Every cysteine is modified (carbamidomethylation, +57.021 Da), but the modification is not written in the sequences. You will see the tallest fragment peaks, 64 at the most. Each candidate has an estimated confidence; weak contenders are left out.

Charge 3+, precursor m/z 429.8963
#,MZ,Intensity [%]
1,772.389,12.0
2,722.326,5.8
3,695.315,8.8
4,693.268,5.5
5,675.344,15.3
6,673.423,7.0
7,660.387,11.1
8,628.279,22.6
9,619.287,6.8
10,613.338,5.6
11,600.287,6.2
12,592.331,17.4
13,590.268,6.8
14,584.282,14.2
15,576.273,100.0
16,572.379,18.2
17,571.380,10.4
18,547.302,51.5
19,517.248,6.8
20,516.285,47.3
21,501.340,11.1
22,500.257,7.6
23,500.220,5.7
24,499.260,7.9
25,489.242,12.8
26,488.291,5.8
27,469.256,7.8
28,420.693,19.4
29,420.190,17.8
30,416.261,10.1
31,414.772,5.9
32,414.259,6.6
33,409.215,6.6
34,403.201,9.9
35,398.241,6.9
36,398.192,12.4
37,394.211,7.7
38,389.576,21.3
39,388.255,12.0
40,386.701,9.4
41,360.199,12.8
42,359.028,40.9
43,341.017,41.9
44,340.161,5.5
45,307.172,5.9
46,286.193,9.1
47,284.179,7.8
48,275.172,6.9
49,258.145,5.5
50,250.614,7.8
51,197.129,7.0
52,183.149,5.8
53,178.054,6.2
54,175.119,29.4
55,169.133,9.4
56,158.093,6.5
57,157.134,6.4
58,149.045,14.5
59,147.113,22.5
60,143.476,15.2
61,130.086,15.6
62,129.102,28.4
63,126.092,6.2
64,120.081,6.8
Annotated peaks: y1 +R = 175.12 | y3 +NA = 360.20 | y4 +E = 489.24 | y5 +S = 576.27 | y6 +V = 675.34 | y7 +P = 772.39 | y7²⁺ = 386.70 | b3 +[Delta:H(2)C(2)]-KTM[Oxidation] = 403.20 | b4 +I = 516.29 | b5 +P = 613.34 | b5²⁺ = 307.17 | y1-NH3 = 158.09 | b4-NH3 = 499.26 | a4 = 488.29
Putative peptide: [Delta:H(2)C(2)]-KTM[Oxidation]IPVSENAR
Confidence: 0.30
Precursor neutral mass: 1286.667 Da

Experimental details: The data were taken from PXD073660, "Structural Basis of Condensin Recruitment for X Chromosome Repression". Species sampled: Caenorhabditis elegans. The sample: treatment: BS3 cross-linking; dose: 0.5 mM BS3; extract: in-gel trypsin digest of cross-linked bands. Cleaved with trypsin. The mass spectrometer was Orbitrap Ascend.